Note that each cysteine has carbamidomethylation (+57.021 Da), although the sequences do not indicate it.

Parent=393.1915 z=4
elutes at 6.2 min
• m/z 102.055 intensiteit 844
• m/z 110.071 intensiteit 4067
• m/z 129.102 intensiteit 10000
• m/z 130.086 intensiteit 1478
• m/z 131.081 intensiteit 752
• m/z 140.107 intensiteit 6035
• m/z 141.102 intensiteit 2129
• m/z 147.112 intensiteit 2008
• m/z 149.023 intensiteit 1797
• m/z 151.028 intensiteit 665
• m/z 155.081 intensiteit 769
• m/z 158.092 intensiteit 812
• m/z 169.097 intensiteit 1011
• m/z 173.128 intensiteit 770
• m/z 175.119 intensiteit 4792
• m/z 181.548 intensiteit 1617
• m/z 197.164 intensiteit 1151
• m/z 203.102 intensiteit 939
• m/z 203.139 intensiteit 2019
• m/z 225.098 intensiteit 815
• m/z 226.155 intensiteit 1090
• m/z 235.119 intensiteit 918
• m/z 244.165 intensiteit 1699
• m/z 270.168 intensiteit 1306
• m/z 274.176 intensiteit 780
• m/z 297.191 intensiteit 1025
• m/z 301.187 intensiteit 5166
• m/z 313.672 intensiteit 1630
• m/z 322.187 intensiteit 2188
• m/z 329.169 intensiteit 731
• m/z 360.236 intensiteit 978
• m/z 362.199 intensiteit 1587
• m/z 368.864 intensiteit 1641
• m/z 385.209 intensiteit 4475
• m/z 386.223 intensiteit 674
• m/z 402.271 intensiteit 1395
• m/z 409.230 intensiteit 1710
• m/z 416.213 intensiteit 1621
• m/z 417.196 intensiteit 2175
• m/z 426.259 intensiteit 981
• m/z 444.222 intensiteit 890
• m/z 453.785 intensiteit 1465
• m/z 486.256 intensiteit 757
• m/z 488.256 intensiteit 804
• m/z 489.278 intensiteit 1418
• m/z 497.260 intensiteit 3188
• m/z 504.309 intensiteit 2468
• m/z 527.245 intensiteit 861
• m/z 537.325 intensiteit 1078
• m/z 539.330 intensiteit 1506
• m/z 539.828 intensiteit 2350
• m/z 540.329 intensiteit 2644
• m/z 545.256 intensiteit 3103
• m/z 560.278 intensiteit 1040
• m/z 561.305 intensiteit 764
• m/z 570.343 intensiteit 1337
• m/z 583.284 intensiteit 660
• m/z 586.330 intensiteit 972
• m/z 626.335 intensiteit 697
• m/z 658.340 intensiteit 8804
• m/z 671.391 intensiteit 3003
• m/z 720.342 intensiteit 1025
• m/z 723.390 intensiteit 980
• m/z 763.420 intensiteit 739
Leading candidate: MREAETEPHEGKR [almost certain]
Mods: none | Precursor mass error: +0.2 ppm | Intensity explained: 17% | Cleavages seen: 6 of 12 | Protein's organism: Homo sapiens | Precursor neutral mass: 1568.737 Da | Residues the ladder does not order: M1-E3, A4-E7, G11-K12
Assigned peaks:
| m/z | ion |
|---|---|
| 102.06 | imm E |
| 110.07 | imm H |
| 158.09 | y1-NH3 |
| 175.12 | y1 |
| 313.67 | y5++ |
| 360.24 | y3 |
| 362.20 | y6++ |
| 417.20 | b3 |
| 489.28 | y4 |
| 626.34 | y5 |
| 723.39 | y6 |
Probable second peptide in the scan: KLEDGPK [z=2] - y1 147.11, y2 244.17, y3 301.19, y4 416.21, b4 486.26, y5 545.26, y6 658.34

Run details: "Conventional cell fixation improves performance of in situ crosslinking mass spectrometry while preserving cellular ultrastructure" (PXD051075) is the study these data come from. Species in the dataset: Escherichia coli and Homo sapiens. The study tests whether pre-fixing cells with 4% formaldehyde, optionally followed by Triton X-100 permeabilization, preserves cell structure and improves in situ protein labeling and crosslinking for crosslinking mass spectrometry. These runs are monovalent NHS-ester labeling experiments in A549 lung carcinoma cells, comparing live cells with formaldehyde-fixed and fixed plus permeabilized cells, to measure the percent of the proteome labeled. The sample: strain: A549; material: cells; treatment: no fixation; dose: 1 mM labeling reagent; time: 30 min labeling; medium: Ham's F-12K with 10% FBS. Enzymatic digestion was performed using trypsin. Which instrument and fragmentation? Orbitrap Eclipse and HCD.